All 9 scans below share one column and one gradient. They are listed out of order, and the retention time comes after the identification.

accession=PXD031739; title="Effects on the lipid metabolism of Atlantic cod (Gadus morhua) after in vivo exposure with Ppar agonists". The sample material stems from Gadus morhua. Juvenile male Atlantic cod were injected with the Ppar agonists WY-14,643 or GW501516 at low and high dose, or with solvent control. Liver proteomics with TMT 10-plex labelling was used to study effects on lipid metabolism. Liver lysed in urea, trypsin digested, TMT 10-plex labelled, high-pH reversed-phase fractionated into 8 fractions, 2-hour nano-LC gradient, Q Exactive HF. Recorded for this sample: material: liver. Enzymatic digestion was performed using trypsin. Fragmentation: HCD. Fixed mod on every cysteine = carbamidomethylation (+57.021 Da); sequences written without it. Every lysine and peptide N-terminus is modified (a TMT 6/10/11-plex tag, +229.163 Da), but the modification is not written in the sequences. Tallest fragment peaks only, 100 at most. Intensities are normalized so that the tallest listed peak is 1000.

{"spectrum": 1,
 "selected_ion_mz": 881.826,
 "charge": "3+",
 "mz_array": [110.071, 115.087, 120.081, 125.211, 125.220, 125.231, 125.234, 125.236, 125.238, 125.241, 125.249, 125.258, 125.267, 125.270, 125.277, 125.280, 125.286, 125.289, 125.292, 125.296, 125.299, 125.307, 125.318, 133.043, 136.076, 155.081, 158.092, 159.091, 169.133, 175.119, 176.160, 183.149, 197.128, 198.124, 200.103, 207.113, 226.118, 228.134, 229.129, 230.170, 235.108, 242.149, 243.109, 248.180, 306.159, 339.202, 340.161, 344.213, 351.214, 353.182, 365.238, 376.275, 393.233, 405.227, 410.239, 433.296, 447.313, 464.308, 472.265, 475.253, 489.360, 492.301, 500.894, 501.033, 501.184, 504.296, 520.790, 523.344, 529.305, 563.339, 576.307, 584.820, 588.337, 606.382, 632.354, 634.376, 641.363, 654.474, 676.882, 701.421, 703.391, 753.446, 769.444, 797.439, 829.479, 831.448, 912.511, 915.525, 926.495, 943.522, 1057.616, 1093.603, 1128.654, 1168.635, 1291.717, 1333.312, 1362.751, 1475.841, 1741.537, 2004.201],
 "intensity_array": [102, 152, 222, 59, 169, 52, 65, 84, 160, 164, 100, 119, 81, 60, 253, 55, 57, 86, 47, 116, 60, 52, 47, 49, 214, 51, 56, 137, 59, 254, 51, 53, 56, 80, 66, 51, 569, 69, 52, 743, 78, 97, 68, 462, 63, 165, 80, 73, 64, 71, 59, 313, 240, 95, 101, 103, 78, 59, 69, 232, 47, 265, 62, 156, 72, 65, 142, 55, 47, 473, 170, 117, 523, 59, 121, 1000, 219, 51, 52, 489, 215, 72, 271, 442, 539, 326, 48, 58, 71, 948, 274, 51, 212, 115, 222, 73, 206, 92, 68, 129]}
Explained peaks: [(175.119, "y1"), (306.159, "y2"), (405.227, "y3"), (504.296, "y4"), (632.354, "y5"), (703.391, "y6"), (831.448, "y7"), (1057.616, "y9"), (1128.654, "y10"), (1291.717, "y11"), (1362.751, "y12"), (1475.841, "y13"), (344.213, "b1"), (475.253, "b2"), (588.337, "b3"), (701.421, "b4"), (829.479, "b5"), (943.522, "b6"), (1168.635, "b8"), (158.092, "y1-NH3"), (926.495, "b6-NH3"), (915.525, "a6"), (339.202, "PQL internal"), (340.161, "QNP internal"), (410.239, "PQLA internal"), (136.076, "Imm-Y"), (230.170, "whole tag")]
Candidate peptides: {"NMLLQNPQLAYALLQAQVVMR": "high"}
tR = 88.8 min

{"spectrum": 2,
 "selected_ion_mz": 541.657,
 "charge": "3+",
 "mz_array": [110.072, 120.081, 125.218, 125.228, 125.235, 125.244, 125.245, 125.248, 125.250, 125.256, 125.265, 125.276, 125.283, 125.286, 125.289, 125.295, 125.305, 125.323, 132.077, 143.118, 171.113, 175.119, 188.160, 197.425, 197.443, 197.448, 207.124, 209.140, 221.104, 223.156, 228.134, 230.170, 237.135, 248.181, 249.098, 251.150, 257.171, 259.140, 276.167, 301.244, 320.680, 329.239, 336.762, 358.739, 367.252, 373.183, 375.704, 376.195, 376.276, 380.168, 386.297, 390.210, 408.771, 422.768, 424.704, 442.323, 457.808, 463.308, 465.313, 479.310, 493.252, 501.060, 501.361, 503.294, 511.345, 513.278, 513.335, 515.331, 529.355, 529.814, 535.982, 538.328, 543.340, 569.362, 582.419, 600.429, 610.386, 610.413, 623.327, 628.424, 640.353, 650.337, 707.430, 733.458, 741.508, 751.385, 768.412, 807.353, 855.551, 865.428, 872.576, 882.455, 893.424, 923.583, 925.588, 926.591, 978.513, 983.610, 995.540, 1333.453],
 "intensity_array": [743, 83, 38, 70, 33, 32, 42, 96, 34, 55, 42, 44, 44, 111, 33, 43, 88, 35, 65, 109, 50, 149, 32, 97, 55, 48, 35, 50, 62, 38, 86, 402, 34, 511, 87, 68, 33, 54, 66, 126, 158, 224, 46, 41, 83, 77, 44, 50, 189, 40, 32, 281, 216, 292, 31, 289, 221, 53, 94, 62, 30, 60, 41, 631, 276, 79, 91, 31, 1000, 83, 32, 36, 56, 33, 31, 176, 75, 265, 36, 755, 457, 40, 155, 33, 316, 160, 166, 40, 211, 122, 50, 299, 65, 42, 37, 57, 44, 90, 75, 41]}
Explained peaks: [(175.119, "y1"), (276.167, "y2"), (390.210, "y3"), (503.294, "y4"), (640.353, "y5"), (320.680, "y5++"), (768.412, "y6"), (882.455, "y7"), (995.540, "y8"), (329.239, "b1"), (442.323, "b2"), (529.355, "b3"), (628.424, "b4"), (741.508, "b5"), (855.551, "b6"), (983.610, "b7"), (259.140, "y2-NH3"), (373.183, "y3-NH3"), (623.327, "y5-NH3"), (751.385, "y6-NH3"), (375.704, "y6-H2O++"), (376.195, "y6-NH3++"), (865.428, "y7-NH3"), (978.513, "y8-NH3"), (511.345, "b3-H2O"), (610.413, "b4-H2O"), (301.244, "a1"), (501.361, "a3"), (600.429, "a4"), (535.982, "parent-NH3+++"), (223.156, "HL-CO internal"), (228.134, "LN internal"), (251.150, "HL internal"), (380.168, "NQH internal"), (493.252, "LNQH internal"), (110.072, "Imm-H"), (230.170, "whole tag")]
Candidate peptides: {"VLSVLNQHLNTR": "high"}
tR = 55.0 min

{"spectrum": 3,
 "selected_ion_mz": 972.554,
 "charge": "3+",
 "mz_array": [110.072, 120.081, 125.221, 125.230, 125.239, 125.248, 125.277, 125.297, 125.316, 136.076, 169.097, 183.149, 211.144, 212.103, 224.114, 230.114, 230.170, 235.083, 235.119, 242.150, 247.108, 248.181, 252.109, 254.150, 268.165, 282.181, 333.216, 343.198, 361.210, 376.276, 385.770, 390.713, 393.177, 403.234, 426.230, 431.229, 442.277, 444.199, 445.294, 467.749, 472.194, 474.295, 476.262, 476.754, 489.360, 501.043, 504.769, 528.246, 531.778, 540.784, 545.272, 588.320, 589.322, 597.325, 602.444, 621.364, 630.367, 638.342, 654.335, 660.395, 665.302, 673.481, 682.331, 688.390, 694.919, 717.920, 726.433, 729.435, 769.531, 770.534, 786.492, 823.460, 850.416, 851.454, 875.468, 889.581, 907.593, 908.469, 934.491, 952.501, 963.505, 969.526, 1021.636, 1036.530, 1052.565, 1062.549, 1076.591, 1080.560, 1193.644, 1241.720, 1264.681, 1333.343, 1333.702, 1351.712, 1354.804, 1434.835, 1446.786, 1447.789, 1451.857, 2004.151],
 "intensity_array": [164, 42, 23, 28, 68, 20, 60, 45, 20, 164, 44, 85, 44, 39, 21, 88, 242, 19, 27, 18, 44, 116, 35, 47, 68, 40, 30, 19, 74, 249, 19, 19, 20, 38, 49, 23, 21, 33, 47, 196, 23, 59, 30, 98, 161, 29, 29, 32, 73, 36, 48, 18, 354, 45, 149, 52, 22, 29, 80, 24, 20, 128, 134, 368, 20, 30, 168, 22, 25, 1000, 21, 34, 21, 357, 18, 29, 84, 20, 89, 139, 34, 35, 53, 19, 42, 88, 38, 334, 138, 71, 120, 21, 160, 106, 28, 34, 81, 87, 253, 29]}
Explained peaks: [(376.276, "y1"), (489.360, "y2"), (602.444, "y3"), (673.481, "y4"), (770.534, "y5"), (385.770, "y5++"), (907.593, "y6"), (1021.636, "y7"), (1241.720, "y9"), (621.364, "y9++"), (1354.804, "y10"), (1451.857, "y11"), (726.433, "y11++"), (361.210, "b1"), (474.295, "b2"), (589.322, "b3"), (688.390, "b4"), (851.454, "b5"), (952.501, "b6"), (1080.560, "b7"), (1193.644, "b8"), (1264.681, "b9"), (1351.712, "b10"), (1434.835, "y11-NH3"), (717.920, "y11-NH3++"), (934.491, "b6-H2O"), (1062.549, "b7-H2O"), (1333.702, "b10-H2O"), (1446.786, "b11-H2O"), (333.216, "a1"), (660.395, "a4"), (823.460, "a5"), (1052.565, "a7"), (169.097, "PA internal"), (183.149, "IP-CO internal"), (211.144, "IP internal"), (212.103, "TQ-H2O internal"), (224.114, "NH-CO internal"), (230.114, "TQ internal"), (235.119, "HP internal"), (242.150, "QI internal"), (252.109, "NH internal"), (268.165, "PIG internal"), (282.181, "PAL internal"), (343.198, "TQI internal"), (393.177, "YTQ internal"), (431.229, "PIGY internal"), (472.194, "GYNH internal"), (545.272, "PIGYN internal"), (682.331, "PIGYNH internal"), (110.072, "Imm-H"), (136.076, "Imm-Y"), (230.170, "whole tag"), (1447.789, "b11-H2O M+1")]
Candidate peptides: {"MLDVYTQIASIPIGYNHPALLK": "high"}
tR = 83.2 min

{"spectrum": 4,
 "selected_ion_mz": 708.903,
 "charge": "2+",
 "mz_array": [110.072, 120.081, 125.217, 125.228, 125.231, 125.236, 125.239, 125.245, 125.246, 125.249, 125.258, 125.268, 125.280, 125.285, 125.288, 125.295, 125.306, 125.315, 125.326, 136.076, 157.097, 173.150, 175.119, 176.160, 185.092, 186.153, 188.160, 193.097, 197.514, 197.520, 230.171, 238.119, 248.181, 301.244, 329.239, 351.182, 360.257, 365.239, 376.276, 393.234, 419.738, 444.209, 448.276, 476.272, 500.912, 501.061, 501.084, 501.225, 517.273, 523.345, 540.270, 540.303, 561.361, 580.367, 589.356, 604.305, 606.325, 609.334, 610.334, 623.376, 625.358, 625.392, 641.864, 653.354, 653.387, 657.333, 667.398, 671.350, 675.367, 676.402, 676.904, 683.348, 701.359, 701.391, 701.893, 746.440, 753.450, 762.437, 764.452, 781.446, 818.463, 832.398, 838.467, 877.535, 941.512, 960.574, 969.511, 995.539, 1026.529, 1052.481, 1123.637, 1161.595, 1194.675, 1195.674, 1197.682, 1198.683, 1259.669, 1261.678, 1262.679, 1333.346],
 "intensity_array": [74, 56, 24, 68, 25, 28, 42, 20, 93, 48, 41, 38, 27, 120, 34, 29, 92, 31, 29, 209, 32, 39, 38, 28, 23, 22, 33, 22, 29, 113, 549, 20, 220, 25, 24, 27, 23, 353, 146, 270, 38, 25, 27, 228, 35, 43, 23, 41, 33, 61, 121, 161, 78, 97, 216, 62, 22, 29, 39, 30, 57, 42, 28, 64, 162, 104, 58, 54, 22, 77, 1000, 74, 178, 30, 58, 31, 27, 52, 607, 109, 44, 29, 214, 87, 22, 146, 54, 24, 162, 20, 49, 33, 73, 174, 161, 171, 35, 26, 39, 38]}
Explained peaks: [(376.276, "y1"), (523.345, "y2"), (580.367, "y3"), (667.398, "y4"), (764.452, "y5"), (877.535, "y6"), (393.234, "b1"), (540.270, "b2"), (653.354, "b3"), (746.440, "y5-H2O"), (960.574, "y7-CH4SO"), (476.272, "b2-CH4SO"), (589.356, "b3-CH4SO"), (365.239, "a1"), (625.358, "a3"), (676.904, "parent-CH4SO++"), (120.081, "Imm-F"), (136.076, "Imm-Y"), (230.171, "whole tag")]
Candidate peptides: {"YM(ox)LPSGFK": "high"}
tR = 59.5 min

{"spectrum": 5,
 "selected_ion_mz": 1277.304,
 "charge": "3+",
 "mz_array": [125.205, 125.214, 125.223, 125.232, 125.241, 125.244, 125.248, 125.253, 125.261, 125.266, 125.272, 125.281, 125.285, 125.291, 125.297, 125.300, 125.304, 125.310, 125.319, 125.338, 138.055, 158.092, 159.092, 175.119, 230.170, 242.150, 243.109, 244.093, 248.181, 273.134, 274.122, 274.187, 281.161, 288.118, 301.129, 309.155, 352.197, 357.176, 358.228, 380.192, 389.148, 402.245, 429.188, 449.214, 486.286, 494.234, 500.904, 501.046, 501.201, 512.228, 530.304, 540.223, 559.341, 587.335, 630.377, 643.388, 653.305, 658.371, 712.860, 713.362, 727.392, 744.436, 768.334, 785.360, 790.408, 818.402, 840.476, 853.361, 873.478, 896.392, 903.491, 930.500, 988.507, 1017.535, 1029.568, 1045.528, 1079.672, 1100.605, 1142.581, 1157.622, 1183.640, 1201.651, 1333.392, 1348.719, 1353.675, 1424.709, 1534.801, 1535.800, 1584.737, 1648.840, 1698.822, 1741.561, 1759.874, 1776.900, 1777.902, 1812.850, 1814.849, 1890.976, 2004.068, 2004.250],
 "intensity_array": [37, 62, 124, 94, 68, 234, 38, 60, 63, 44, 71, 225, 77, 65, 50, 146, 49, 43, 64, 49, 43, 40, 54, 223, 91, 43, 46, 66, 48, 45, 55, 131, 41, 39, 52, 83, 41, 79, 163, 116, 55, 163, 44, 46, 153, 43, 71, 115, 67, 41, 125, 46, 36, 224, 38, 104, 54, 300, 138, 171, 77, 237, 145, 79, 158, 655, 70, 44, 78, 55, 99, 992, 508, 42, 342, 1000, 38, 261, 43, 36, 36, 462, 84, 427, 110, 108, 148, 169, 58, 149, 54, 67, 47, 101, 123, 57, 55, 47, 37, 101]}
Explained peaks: [(175.119, "y1"), (274.187, "y2"), (402.245, "y3"), (530.304, "y4"), (643.388, "y5"), (744.436, "y6"), (873.478, "y7"), (930.500, "y8"), (1029.568, "y9"), (1100.605, "y10"), (1201.651, "y11"), (1348.719, "y12"), (1534.801, "y13"), (1648.840, "y14"), (1776.900, "y15"), (358.228, "b1"), (486.286, "b2"), (587.335, "b3"), (658.371, "b4"), (818.402, "b5"), (988.507, "b7"), (1045.528, "b8"), (1142.581, "b9"), (1353.675, "b11"), (1424.709, "b12"), (1584.737, "b13"), (1812.850, "b15"), (158.092, "y1-NH3"), (1183.640, "y11-H2O"), (1759.874, "y15-NH3"), (559.341, "a3"), (630.377, "a4"), (790.408, "a5"), (1017.535, "a8"), (242.150, "QL internal"), (243.109, "QN internal"), (244.093, "DQ internal"), (273.134, "NW-CO internal"), (274.122, "CI internal"), (288.118, "GET internal"), (301.129, "NW internal"), (309.155, "PPN internal"), (357.176, "LDQ internal"), (380.192, "PPNA internal"), (389.148, "CLD internal"), (429.188, "QNW internal"), (540.223, "PPNAC internal"), (653.305, "PPNACL internal"), (159.092, "Imm-W"), (230.170, "whole tag"), (1535.800, "y13 M+1"), (1777.902, "y15 M+1")]
Candidate peptides: {"QQTACIGGPPNACLDQLQNWFTAVGETLQQVR": "high"}
tR = 94.2 min

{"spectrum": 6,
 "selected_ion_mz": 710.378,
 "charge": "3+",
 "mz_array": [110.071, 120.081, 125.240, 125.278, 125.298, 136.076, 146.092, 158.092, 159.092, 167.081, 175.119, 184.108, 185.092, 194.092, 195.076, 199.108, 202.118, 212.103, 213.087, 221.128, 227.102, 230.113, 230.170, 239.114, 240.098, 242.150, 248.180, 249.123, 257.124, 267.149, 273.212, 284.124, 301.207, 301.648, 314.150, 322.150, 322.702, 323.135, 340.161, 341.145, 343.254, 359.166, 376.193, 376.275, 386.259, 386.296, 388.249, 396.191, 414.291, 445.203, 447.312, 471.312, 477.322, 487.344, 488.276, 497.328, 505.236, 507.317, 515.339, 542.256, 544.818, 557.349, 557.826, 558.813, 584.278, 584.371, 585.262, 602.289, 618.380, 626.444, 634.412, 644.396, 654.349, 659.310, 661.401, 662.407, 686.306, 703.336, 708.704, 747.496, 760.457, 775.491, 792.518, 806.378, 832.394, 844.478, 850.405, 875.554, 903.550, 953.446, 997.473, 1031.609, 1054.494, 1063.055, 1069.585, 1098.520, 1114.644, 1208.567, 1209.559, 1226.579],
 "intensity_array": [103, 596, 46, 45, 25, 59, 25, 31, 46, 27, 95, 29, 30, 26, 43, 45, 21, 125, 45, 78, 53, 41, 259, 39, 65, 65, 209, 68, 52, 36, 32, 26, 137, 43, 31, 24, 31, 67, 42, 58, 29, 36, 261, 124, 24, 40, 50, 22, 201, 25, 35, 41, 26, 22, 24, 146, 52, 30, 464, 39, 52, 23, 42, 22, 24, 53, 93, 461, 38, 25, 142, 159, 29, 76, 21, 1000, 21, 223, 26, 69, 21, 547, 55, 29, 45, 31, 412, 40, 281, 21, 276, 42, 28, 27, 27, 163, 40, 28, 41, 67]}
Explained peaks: [(175.119, "y1"), (376.193, "y4"), (505.236, "y5"), (602.289, "y6"), (301.648, "y6++"), (703.336, "y7"), (850.405, "y8"), (997.473, "y9"), (1098.520, "y10"), (1226.579, "y11"), (301.207, "b1"), (414.291, "b2"), (515.339, "b3"), (662.407, "b4"), (775.491, "b5"), (903.550, "b6"), (1031.609, "b7"), (158.092, "y1-NH3"), (359.166, "y4-NH3"), (584.278, "y6-H2O"), (585.262, "y6-NH3"), (686.306, "y7-NH3"), (832.394, "y8-H2O"), (1208.567, "y11-H2O"), (1209.559, "y11-NH3"), (497.328, "b3-H2O"), (644.396, "b4-H2O"), (1114.644, "b8-H2O"), (273.212, "a1"), (386.296, "a2"), (487.344, "a3"), (634.412, "a4"), (747.496, "a5"), (875.554, "a6"), (199.108, "TP internal"), (202.118, "QT-CO internal"), (212.103, "QT-H2O internal"), (221.128, "TF-CO internal"), (227.102, "PE internal"), (230.113, "QT internal"), (242.150, "LQ internal"), (249.123, "TF internal"), (257.124, "QQ internal"), (284.124, "PEG internal"), (341.145, "PEGG internal"), (396.191, "TFF internal"), (120.081, "Imm-F"), (230.170, "whole tag")]
Candidate peptides: {"AITFLQQTFFTPEGGSR": "high"}
tR = 83.2 min

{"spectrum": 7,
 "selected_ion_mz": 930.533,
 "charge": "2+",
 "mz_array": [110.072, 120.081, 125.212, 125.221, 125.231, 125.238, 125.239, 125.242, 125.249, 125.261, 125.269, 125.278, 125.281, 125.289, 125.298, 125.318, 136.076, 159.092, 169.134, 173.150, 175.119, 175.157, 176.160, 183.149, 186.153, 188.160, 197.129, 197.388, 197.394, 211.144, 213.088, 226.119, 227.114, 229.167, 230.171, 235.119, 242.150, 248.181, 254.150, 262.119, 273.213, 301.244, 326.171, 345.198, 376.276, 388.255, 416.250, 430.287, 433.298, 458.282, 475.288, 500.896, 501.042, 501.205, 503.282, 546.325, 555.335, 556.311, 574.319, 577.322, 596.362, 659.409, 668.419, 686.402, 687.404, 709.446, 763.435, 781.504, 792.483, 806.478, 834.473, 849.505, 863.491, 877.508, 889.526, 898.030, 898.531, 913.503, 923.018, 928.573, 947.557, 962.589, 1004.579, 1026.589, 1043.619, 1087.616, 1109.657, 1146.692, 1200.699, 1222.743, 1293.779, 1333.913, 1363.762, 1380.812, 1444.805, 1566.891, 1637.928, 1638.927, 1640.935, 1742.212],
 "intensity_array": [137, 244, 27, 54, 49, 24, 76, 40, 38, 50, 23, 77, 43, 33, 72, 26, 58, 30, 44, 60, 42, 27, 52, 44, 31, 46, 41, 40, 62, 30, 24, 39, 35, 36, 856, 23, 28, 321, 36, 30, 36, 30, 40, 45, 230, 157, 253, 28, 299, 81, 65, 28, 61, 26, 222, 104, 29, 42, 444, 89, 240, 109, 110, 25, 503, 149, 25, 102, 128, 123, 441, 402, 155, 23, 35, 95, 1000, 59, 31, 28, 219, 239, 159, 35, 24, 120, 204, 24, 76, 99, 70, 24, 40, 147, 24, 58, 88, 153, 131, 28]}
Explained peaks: [(376.276, "y1"), (433.298, "y2"), (596.362, "y3"), (709.446, "y4"), (913.503, "y6"), (1026.589, "y7"), (1444.805, "y11"), (416.250, "b1"), (503.282, "b2"), (574.319, "b3"), (687.404, "b4"), (834.473, "b5"), (947.557, "b6"), (1004.579, "b7"), (792.483, "y5-CH4SO"), (849.505, "y6-CH4SO"), (962.589, "y7-CH4SO"), (1109.657, "y8-CH4SO"), (1222.743, "y9-CH4SO"), (1293.779, "y10-CH4SO"), (1380.812, "y11-CH4SO"), (556.311, "b3-H2O"), (1087.616, "b8-CH4SO"), (1200.699, "b9-CH4SO"), (1363.762, "b10-CH4SO"), (388.255, "a1"), (475.288, "a2"), (546.325, "a3"), (659.409, "a4"), (806.478, "a5"), (898.531, "parent-CH4SO++"), (120.081, "Imm-F"), (136.076, "Imm-Y"), (159.092, "Imm-W"), (230.171, "whole tag")]
Candidate peptides: {"WSALFLGM(ox)LYGK": "high"}
tR = 85.5 min

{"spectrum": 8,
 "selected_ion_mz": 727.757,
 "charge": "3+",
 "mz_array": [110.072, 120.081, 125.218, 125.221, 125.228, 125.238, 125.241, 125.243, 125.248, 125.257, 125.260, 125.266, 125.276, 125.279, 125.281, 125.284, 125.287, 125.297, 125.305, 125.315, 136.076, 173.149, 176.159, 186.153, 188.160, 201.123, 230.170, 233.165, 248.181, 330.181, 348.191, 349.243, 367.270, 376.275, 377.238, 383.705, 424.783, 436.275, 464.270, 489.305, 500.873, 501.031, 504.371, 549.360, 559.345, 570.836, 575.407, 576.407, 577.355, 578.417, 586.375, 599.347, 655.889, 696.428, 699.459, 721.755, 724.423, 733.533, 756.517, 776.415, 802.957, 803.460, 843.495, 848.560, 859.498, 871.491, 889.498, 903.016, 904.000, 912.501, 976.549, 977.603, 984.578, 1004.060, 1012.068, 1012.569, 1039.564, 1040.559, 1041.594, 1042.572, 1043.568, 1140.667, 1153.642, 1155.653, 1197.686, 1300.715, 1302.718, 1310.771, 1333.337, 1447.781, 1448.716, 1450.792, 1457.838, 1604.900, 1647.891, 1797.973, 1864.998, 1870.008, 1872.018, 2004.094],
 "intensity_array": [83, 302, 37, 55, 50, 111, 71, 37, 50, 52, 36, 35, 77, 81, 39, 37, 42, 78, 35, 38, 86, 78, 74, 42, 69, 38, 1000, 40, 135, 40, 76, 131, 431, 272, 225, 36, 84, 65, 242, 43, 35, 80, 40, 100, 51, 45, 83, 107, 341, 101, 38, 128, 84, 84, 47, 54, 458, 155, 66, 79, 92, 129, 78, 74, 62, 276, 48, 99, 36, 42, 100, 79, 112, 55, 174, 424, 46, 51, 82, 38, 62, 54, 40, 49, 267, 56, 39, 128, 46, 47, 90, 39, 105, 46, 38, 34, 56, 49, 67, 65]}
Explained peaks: [(376.275, "y1"), (733.533, "y2"), (367.270, "y2++"), (848.560, "y3"), (424.783, "y3++"), (977.603, "y4"), (489.305, "y4++"), (1140.667, "y5"), (570.836, "y5++"), (1197.686, "y6"), (599.347, "y6++"), (1310.771, "y7"), (655.889, "y7++"), (1457.838, "y8"), (1604.900, "y9"), (802.957, "y9++"), (859.498, "y10++"), (903.016, "y11++"), (377.238, "b1"), (464.270, "b2"), (577.355, "b3"), (724.423, "b4"), (871.491, "b5"), (984.578, "b6"), (1041.594, "b7"), (1448.716, "b10"), (559.345, "b3-H2O"), (349.243, "a1"), (436.275, "a2"), (549.360, "a3"), (696.428, "a4"), (843.495, "a5"), (721.755, "parent-H2O+++"), (201.123, "SL internal"), (330.181, "SLF-H2O internal"), (348.191, "SLF internal"), (120.081, "Imm-F"), (136.076, "Imm-Y"), (230.170, "whole tag"), (803.460, "y9++ M+1")]
Candidate peptides: {"FSLFFLGYEDKK": "high"}
tR = 81.0 min

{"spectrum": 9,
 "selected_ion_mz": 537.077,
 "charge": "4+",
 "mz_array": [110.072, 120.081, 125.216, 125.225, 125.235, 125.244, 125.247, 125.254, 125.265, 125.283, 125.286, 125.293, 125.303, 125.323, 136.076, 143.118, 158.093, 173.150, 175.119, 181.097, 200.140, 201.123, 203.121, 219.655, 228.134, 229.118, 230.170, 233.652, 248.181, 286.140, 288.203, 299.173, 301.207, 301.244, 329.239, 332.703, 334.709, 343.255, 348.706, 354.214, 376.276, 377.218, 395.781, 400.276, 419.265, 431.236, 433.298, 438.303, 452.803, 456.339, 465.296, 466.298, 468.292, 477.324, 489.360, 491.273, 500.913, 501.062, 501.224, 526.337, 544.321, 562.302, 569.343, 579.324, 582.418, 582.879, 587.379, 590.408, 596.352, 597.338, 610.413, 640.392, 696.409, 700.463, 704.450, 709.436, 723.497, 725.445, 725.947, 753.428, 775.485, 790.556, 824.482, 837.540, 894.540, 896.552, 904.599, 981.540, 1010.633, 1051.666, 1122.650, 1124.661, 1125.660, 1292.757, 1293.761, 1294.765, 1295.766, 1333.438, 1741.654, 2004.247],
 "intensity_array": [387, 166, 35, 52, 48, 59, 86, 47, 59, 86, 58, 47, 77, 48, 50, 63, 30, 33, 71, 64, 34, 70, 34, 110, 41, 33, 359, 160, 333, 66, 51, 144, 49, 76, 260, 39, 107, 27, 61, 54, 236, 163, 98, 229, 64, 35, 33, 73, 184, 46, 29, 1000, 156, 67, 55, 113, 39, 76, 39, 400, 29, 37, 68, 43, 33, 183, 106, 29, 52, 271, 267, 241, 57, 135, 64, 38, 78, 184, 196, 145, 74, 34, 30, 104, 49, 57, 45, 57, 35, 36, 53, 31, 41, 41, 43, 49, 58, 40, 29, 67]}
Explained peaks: [(376.276, "y1"), (790.556, "y3"), (395.781, "y3++"), (904.599, "y4"), (452.803, "y4++"), (1051.666, "y5"), (526.337, "y5++"), (582.879, "y6++"), (640.392, "y7++"), (725.445, "y9++"), (329.239, "b1"), (466.298, "b2"), (233.652, "b2++"), (597.338, "b3"), (299.173, "b3++"), (696.409, "b4"), (348.706, "b4++"), (753.428, "b5"), (377.218, "b5++"), (981.540, "b7"), (491.273, "b7++"), (579.324, "b3-H2O"), (301.244, "a1"), (438.303, "a2"), (569.343, "a3"), (201.123, "ID-CO internal"), (229.118, "ID internal"), (286.140, "GID internal"), (110.072, "Imm-H"), (120.081, "Imm-F"), (230.170, "whole tag"), (725.947, "y9++ M+1")]
Candidate peptides: {"VHMVGIDIFNGKK": "high"}
tR = 60.9 min